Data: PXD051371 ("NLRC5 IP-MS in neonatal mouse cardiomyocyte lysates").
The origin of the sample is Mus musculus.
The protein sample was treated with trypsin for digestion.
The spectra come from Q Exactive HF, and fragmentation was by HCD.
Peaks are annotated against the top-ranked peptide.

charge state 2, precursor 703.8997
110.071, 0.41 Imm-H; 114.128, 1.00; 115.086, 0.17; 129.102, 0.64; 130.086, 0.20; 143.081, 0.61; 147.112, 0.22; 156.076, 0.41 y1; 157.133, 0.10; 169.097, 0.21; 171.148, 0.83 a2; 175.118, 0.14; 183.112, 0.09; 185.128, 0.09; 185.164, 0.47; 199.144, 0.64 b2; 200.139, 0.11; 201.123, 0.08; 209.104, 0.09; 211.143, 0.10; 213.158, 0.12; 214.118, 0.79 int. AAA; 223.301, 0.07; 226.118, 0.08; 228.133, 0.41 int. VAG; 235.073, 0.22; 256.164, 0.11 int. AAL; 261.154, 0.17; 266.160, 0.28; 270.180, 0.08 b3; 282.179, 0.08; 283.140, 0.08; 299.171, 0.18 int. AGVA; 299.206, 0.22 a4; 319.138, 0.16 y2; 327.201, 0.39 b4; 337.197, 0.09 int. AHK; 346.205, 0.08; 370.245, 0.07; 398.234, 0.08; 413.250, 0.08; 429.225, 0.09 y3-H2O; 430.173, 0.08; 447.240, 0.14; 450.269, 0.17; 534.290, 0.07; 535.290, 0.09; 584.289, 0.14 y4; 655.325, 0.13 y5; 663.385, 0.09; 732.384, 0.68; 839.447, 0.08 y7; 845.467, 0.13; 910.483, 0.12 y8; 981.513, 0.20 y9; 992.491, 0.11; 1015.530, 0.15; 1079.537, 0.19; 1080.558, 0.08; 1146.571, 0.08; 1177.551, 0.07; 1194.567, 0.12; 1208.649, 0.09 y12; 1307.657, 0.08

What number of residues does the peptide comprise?
It has 14 residues.

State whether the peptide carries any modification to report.
Modifications to report: none.

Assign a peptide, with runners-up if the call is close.
VVAGVAAALAHKYH [firm]

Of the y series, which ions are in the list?
y1, y2, y4, y5, y7, y8, y9 and y12.

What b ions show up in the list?
b2, b3 and b4.

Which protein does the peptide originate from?
Beta-globin (Hbb-bs, A8DUK4), residues 134 to 147; the same sequence is also encoded elsewhere (other genes: 1).